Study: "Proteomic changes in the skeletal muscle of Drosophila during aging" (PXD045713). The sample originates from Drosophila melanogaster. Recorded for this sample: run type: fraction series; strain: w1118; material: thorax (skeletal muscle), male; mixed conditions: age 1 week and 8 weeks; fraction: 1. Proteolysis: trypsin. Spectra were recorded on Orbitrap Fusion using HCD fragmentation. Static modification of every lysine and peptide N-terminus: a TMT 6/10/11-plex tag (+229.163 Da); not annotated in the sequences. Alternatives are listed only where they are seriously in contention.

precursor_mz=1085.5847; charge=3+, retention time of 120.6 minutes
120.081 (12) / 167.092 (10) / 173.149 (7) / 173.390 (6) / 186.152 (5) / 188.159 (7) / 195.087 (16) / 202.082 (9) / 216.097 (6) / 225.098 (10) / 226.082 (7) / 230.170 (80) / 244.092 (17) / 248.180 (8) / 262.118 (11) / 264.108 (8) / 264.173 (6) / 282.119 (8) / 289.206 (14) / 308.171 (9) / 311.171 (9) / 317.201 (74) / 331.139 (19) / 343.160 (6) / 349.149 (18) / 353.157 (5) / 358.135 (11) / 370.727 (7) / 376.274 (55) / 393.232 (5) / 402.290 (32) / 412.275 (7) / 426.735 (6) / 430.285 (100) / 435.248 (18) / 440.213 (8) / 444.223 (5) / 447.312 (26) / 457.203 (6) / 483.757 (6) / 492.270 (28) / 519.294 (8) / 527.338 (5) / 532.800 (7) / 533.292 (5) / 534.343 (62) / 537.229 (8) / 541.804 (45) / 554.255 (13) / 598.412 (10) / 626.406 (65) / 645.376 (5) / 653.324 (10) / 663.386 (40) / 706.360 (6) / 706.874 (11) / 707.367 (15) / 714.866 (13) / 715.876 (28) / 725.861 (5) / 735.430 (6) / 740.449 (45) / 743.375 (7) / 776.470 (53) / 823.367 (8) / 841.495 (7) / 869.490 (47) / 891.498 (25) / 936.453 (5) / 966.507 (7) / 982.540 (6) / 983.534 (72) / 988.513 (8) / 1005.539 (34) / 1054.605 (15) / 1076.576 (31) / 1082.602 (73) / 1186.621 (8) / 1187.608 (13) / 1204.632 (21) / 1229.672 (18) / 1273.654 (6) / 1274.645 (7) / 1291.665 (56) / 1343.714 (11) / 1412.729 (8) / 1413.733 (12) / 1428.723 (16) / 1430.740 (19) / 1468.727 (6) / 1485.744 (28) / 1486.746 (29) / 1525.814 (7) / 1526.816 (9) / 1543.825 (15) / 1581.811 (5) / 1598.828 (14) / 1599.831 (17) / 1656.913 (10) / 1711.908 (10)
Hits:
1. SLPVNENVFNSLILGHSQANDLESAK, 0.99
Mods: only the fixed ones
Monoisotopic mass: 3253.7349 Da
Precursor mass error: -0.8 ppm
Bond coverage: 25 of 25
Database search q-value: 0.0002
Source protein: Leucine-rich PPR motif-containing protein, mitochondrial (bsf, Q9VJ86)
Location: 205-230
Observed mass: 3253.732 Da
Identified fragments: 120.081 imm. F, 167.092 internal GH-CO, 195.087 internal GH, 202.082 internal NS, 216.097 internal SQ, 225.098 internal HS, 226.082 internal NE-H2O, 230.170 tag ion, 244.092 internal NE, 262.118 internal FN, 264.108 internal GHS-H2O, 282.119 internal GHS, 289.206 a1, 308.171 internal LGH, 311.171 internal PVN, 317.201 b1, 331.139 internal FNS-H2O, 343.160 internal VNE, 349.149 internal FNS, 353.157 internal HSQ, 358.135 internal NEN, 376.274 y1, 402.290 a2, 412.275 b2-H2O, 430.285 b2, 440.213 internal PVNE, 447.312 y2, 457.203 internal VNEN, 527.338 b3, 534.343 y3, 554.255 internal PVNEN, 598.412 a4, 626.406 b4, 645.376 y4-H2O, 653.324 internal PVNENV, 663.386 y4, 714.866 y11 2+, 740.449 b5, 743.375 y12 2+, 776.470 y5, 841.495 a6, 869.490 b6, 891.498 y6, 966.507 b7-NH3, 982.540 b16 2+, 983.534 b7, 988.513 y7-NH3, 1005.539 y7, 1054.605 a8, 1076.576 y8, 1082.602 b8, 1186.621 y9-H2O, 1187.608 y9-NH3, 1204.632 y9, 1229.672 b9, 1273.654 y10-H2O, 1274.645 y10-NH3, 1291.665 y10, 1343.714 b10, 1412.729 b11-H2O, 1413.733 b11-H2O 13C, 1428.723 y11, 1430.740 b11, 1468.727 y12-NH3, 1485.744 y12, 1486.746 y12 13C, 1525.814 b12-H2O, 1526.816 b12-H2O 13C, 1543.825 b12, 1581.811 y13-NH3, 1598.828 y13, 1599.831 y13 13C, 1656.913 b13, 1711.908 y14